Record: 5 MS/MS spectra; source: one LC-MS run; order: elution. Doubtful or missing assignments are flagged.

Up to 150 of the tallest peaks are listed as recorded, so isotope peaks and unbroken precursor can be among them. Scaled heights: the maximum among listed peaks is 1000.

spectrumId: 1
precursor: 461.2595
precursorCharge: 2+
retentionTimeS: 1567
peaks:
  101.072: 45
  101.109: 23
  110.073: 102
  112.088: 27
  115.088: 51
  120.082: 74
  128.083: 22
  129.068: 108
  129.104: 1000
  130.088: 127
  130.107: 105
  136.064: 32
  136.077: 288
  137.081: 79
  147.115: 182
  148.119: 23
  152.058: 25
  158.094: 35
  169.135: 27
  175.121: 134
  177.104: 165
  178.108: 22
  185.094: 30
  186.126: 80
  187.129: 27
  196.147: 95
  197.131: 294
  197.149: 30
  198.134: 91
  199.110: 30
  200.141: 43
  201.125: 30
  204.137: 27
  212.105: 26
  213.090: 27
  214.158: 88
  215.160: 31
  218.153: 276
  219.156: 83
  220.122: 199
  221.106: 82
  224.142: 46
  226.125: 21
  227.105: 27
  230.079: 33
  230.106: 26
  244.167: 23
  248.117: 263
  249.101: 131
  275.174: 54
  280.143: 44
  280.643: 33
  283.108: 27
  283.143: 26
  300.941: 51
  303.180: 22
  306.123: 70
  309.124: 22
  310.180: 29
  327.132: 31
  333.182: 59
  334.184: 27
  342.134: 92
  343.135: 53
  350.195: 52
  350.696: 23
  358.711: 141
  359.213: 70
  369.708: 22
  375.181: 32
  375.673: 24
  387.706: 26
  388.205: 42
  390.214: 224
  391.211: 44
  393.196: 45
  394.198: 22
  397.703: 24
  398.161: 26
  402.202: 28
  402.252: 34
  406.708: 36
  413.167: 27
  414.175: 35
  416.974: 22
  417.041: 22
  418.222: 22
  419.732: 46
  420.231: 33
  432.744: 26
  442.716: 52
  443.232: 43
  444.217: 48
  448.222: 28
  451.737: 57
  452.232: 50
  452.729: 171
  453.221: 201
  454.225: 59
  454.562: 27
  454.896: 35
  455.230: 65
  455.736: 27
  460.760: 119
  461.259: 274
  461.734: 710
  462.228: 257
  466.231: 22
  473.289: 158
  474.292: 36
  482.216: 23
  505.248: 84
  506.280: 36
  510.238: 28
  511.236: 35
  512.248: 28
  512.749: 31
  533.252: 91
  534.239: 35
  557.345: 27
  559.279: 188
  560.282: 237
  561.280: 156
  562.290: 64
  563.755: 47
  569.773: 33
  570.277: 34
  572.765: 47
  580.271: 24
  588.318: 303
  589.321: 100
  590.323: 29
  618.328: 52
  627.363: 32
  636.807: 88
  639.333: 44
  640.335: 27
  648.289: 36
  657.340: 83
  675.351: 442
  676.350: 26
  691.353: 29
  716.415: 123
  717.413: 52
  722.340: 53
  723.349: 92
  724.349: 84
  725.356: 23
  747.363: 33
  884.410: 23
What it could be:
1) GFKDAVQR via the M+1 peak, probable, 90%
Mods: none
Molecular formula: C40H65N13O12
Order not shown by the fragments: G1-F2
Peak labels: {"175.121": "y1 +R", "303.180": "y2 +Q", "402.252": "y3 +V", "473.289": "y4 +A", "588.318": "y5 +D", "716.415": "y6 +K", "358.711": "y6^2+", "448.222": "b4", "618.328": "b6 +AV", "158.094": "y1-NH3", "350.195": "y6-NH3^2+", "177.104": "a2", "420.231": "a4", "460.760": "parent^2+", "101.072": "Imm-Q", "101.109": "Imm-K", "112.088": "Imm-R-NH3", "120.082": "Imm-F", "178.108": "a2 isotope", "350.696": "y6-NH3^2+ isotope", "359.213": "y6^2+ isotope", "461.259": "parent^2+ isotope", "474.292": "y4 isotope", "589.321": "y5 isotope", "590.323": "y5 2nd isotope", "717.413": "y6 isotope"}

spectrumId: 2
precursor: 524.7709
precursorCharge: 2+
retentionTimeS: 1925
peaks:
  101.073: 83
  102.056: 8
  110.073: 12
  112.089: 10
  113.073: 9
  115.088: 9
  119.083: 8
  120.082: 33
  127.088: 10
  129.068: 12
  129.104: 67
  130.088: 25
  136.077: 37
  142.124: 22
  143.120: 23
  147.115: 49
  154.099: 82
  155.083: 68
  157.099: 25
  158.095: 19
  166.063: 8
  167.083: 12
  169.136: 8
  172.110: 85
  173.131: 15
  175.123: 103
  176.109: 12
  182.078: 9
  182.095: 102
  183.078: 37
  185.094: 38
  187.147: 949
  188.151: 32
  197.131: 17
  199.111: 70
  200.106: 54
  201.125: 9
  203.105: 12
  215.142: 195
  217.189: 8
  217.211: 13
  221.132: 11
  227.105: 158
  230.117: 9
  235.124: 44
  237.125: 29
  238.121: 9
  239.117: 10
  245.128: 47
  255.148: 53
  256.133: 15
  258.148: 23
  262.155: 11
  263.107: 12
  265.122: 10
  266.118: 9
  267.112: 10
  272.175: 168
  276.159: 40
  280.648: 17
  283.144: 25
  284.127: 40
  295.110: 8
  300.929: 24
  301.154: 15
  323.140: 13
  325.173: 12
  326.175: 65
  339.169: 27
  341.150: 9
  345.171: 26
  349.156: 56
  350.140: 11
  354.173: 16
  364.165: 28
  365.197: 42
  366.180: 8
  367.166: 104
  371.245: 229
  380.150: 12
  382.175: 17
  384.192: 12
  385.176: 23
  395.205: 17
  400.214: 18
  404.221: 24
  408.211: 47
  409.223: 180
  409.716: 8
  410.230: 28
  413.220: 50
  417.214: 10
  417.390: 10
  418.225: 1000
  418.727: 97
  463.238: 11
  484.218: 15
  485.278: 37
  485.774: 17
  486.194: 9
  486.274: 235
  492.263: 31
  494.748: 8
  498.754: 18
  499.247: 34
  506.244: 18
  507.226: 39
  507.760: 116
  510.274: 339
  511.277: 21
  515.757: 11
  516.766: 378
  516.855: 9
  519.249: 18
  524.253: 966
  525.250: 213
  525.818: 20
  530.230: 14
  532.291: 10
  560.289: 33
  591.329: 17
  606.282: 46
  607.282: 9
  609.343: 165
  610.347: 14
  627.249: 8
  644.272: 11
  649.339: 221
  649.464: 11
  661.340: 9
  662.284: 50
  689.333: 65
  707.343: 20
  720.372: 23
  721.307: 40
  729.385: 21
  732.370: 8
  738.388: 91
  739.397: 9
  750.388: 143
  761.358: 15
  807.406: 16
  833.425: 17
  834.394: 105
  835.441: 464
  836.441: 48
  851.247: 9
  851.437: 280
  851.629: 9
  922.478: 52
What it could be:
1) TILDSN[Deamidated]GAEK, probable, 90%
Mods: deamidation on N6
Molecular formula: C43H73N11O19
Precursor mass error: +17.9 ppm
Order not shown by the fragments: T1-I2, G7-A8
Peak labels: {"147.115": "y1 +K", "276.159": "y2 +E", "404.221": "y4 +GA", "519.249": "y5 +N[Deamidated]", "606.282": "y6 +S", "721.307": "y7 +D", "834.394": "y8 +L", "215.142": "b2 +TI", "129.104": "y1-H2O", "130.088": "y1-NH3", "258.148": "y2-H2O", "197.131": "b2-H2O", "187.147": "a2", "102.056": "Imm-E", "188.151": "a2 isotope", "607.282": "y6 isotope"}

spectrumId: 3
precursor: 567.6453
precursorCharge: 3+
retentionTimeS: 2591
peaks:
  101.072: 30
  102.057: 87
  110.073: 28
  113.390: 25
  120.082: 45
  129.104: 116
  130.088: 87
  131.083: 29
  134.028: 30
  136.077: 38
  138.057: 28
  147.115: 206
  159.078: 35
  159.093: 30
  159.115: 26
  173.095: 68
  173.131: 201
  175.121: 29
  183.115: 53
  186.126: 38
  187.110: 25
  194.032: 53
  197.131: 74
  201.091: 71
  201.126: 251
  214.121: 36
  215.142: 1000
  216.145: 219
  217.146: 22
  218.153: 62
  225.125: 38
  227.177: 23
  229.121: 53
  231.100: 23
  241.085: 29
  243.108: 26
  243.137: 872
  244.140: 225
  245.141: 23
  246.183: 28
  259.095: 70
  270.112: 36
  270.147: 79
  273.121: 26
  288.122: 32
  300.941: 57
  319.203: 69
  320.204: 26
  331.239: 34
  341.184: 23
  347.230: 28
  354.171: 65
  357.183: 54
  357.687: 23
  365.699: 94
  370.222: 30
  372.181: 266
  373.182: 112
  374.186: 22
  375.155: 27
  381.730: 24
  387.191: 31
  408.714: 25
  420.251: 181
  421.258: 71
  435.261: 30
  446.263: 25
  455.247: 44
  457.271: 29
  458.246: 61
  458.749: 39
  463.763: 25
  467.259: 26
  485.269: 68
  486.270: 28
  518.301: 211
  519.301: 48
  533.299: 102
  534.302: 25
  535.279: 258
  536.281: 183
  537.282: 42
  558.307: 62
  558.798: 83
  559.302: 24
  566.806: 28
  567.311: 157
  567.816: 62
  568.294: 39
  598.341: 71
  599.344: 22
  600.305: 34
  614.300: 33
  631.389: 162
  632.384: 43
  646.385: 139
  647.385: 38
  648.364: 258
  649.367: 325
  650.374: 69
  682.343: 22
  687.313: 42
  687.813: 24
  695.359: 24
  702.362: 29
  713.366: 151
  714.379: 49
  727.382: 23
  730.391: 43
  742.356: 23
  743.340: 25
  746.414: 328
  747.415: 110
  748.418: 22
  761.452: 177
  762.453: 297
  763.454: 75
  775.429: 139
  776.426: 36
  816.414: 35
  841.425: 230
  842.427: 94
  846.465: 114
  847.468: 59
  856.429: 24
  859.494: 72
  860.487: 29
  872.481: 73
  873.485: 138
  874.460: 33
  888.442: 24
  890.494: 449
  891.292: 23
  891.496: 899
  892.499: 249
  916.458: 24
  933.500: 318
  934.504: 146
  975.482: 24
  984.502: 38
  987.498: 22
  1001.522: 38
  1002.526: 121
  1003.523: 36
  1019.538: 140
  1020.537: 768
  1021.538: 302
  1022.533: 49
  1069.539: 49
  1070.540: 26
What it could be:
1) VNRLDDQLDLGNTVK via the M+1 peak, confident, 99%
Mods: none
Molecular formula: C71H122N22O26
Order not shown by the fragments: V1-N2, L4-D5, G11-N12
Peak labels: {"147.115": "y1 +K", "246.183": "y2 +V", "347.230": "y3 +T", "518.301": "y5 +GN", "631.389": "y6 +L", "746.414": "y7 +D", "859.494": "y8 +L", "214.121": "b2 +VN", "370.222": "b3 +R", "598.341": "b5 +LD", "713.366": "b6 +D", "357.183": "b6^2+", "841.425": "b7 +Q", "1069.539": "b9 +LD", "535.279": "b9^2+", "129.104": "y1-H2O", "130.088": "y1-NH3", "485.269": "y9-H2O^2+", "600.305": "y11-H2O^2+", "695.359": "b6-H2O", "186.126": "a2", "567.311": "parent^3+", "101.072": "Imm-Q", "357.687": "b6^2+ isotope", "519.301": "y5 isotope", "599.344": "b5 isotope", "747.415": "y7 isotope", "748.418": "y7 2nd isotope", "842.427": "b7 isotope", "1070.540": "b9 isotope"}

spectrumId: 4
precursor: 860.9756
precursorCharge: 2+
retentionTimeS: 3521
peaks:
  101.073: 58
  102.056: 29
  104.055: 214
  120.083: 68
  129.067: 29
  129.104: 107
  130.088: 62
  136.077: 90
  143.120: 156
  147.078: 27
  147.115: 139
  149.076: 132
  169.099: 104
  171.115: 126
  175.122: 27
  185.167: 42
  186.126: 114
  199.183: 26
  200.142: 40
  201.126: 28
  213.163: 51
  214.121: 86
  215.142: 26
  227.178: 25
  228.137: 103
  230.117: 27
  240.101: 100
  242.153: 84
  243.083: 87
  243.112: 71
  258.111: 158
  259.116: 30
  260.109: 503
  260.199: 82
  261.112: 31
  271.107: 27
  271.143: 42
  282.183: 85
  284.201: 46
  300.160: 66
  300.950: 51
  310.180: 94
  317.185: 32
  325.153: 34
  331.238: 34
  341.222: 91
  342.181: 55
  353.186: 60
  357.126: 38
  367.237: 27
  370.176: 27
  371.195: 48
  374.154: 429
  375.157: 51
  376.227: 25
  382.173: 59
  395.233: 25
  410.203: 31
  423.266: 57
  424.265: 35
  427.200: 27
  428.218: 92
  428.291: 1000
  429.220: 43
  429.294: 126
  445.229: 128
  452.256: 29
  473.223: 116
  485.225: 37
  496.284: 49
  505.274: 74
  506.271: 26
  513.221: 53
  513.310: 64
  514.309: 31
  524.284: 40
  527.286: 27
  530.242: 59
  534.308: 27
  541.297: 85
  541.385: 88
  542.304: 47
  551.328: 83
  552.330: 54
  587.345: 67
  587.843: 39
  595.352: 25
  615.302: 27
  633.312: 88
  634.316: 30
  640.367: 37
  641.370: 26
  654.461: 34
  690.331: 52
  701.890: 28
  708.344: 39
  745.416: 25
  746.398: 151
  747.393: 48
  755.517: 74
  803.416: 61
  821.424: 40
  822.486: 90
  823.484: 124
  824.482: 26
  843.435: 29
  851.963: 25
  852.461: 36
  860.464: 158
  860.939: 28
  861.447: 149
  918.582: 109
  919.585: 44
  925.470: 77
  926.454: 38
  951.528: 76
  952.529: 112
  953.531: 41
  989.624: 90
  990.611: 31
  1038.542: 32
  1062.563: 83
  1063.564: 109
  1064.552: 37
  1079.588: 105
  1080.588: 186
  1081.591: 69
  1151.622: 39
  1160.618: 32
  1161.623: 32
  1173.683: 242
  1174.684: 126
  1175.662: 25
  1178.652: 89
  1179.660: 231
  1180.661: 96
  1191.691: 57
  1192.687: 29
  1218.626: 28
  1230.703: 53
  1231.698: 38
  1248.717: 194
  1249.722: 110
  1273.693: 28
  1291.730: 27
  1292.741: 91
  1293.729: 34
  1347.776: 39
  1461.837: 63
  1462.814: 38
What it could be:
1) MQNVGW[Oxidation]AYTLIPAIK, possible, 40%
Peak labels: {"147.115": "y1 +K", "260.199": "y2 +I", "331.238": "y3 +A", "428.291": "y4 +P", "654.461": "y6 +LI", "755.517": "y7 +T", "918.582": "y8 +Y", "989.624": "y9 +A", "1191.691": "y10 +W[Oxidation]", "1248.717": "y11 +G", "1347.776": "y12 +V", "1461.837": "y13 +N", "260.109": "b2 +MQ", "374.154": "b3 +N", "473.223": "b4 +V", "530.242": "b5 +G", "129.104": "y1-H2O", "130.088": "y1-NH3", "1173.683": "y10-H2O", "587.345": "y10-H2O^2+", "1230.703": "y11-H2O", "243.083": "b2-NH3", "357.126": "b3-NH3", "513.221": "b5-NH3", "445.229": "a4", "851.963": "parent-H2O^2+", "852.461": "parent-NH3^2+", "169.099": "internal PA", "186.126": "internal NV-CO", "199.183": "internal LI-CO", "214.121": "internal NV", "215.142": "internal TL", "227.178": "internal LI", "243.112": "internal QN", "271.143": "internal NVG", "282.183": "internal IPA", "342.181": "internal QNV", "101.073": "Imm-Q", "104.055": "Imm-M", "136.077": "Imm-Y", "261.112": "b2 isotope", "375.157": "b3 isotope", "429.294": "y4 isotope", "587.843": "y10-H2O^2+ isotope", "919.585": "y8 isotope", "1174.684": "y10-H2O isotope", "1192.687": "y10 isotope", "1231.698": "y11-H2O isotope", "1249.722": "y11 isotope"}

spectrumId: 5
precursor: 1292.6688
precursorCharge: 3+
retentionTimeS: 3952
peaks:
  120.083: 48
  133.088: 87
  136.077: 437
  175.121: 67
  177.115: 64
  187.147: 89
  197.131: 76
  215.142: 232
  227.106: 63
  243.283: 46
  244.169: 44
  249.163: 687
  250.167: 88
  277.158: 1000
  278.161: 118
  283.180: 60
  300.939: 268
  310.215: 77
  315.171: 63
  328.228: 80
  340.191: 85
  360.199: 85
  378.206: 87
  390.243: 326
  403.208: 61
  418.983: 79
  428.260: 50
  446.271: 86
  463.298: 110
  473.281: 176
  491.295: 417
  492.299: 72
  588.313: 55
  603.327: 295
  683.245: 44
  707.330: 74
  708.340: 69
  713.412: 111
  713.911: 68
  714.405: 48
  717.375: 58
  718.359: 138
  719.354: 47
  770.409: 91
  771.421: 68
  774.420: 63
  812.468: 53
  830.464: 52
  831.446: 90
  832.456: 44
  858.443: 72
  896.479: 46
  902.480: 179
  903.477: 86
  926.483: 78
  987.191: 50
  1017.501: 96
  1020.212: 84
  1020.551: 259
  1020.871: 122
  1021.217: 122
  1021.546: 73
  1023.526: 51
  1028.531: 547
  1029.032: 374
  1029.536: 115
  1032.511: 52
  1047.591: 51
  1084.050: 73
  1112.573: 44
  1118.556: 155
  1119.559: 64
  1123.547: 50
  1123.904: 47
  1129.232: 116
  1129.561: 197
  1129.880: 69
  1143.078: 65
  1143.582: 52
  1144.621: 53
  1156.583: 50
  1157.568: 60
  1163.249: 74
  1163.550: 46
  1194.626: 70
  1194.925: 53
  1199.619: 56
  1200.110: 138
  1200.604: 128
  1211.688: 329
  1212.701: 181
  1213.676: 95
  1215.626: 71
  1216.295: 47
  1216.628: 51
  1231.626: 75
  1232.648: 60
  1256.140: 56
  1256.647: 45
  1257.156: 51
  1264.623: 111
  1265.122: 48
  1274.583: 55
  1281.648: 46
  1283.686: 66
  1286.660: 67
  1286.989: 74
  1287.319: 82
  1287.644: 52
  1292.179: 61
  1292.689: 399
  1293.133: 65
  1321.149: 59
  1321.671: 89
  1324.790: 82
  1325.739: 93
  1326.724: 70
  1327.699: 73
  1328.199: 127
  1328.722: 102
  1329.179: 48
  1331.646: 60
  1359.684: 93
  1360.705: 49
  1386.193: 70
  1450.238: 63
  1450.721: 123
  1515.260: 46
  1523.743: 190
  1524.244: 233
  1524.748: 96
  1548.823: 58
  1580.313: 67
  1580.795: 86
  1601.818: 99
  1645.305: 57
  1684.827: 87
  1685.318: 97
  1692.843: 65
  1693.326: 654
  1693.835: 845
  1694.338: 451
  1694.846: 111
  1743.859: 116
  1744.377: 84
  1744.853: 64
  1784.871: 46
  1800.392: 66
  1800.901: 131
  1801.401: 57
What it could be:
1) YLLTPEIFEELENTQPGKGN[Deamidated]EIQLTDAIDSLNNR, confident, 98%
Mods: deamidation on N20
Molecular formula: C169H267N43O61
Precursor mass error: +18.9 ppm
Order not shown by the fragments: Y1-L2, P5-E6, F8-E10, P16-N20, E21-I22, S30-L31
Peak labels: {"175.121": "y1 +R", "403.208": "y3 +NN", "603.327": "y5 +SL", "718.359": "y6 +D", "831.446": "y7 +I", "902.480": "y8 +A", "1017.501": "y9 +D", "1118.556": "y10 +T", "1231.626": "y11 +L", "1359.684": "y12 +Q", "1601.818": "y14 +EI", "1028.531": "y19^2+", "1143.078": "y21^2+ +TQ", "1200.110": "y22^2+ +N", "1264.623": "y23^2+ +E", "1321.149": "y24^2+ +L", "1523.743": "y27^2+ +FEE", "1580.313": "y28^2+ +I", "1693.326": "y30^2+ +PE", "1743.859": "y31^2+ +T", "1800.392": "y32^2+ +L", "1200.604": "y32^3+", "277.158": "b2 +YL", "390.243": "b3 +L", "491.295": "b4 +T", "717.375": "b6 +PE", "830.464": "b7 +I", "1692.843": "b14", "1084.050": "y20-NH3^2+", "1515.260": "y27-NH3^2+", "1684.827": "y30-NH3^2+", "473.281": "b4-H2O", "812.468": "b7-H2O", "249.163": "a2", "463.298": "a4", "1286.660": "parent-H2O^3+", "187.147": "internal LT-CO", "197.131": "internal LT-H2O", "215.142": "internal LT", "227.106": "internal PE", "283.180": "internal PGK", "310.215": "internal LLT-H2O", "315.171": "internal SLN", "328.228": "internal LLT", "340.191": "internal PEI", "120.083": "Imm-F", "136.077": "Imm-Y", "250.167": "a2 isotope", "278.161": "b2 isotope", "492.299": "b4 isotope", "832.456": "y7 isotope", "903.477": "y8 isotope", "1029.032": "y19^2+ isotope", "1029.536": "y19^2+ 2nd isotope", "1119.559": "y10 isotope", "1143.582": "y21^2+ isotope", "1265.122": "y23^2+ isotope", "1286.989": "parent-H2O^3+ isotope", "1287.319": "parent-H2O^3+ 2nd isotope", "1287.644": "parent-H2O^3+ 3rd isotope", "1524.244": "y27^2+ isotope", "1524.748": "y27^2+ 2nd isotope", "1685.318": "y30-NH3^2+ isotope", "1693.835": "y30^2+ isotope", "1694.338": "y30^2+ 2nd isotope", "1694.846": "y30^2+ 3rd isotope", "1800.901": "y32^2+ isotope", "1801.401": "y32^2+ 2nd isotope"}

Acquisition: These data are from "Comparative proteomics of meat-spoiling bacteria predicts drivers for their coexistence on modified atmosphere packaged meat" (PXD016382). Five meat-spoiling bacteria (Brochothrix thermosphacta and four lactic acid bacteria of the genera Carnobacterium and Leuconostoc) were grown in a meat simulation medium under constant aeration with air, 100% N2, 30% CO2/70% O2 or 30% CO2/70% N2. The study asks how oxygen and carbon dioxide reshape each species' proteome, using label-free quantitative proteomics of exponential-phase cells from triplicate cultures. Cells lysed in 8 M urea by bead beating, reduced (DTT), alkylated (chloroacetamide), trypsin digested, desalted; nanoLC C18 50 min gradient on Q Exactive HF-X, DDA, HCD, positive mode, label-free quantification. Conditions of this sample: material: bacterial cells; medium: meat simulation medium; time: exponential growth phase. The digest was prepared with trypsin. Mass spectrometer: Q Exactive HF-X. Fragmentation method: HCD.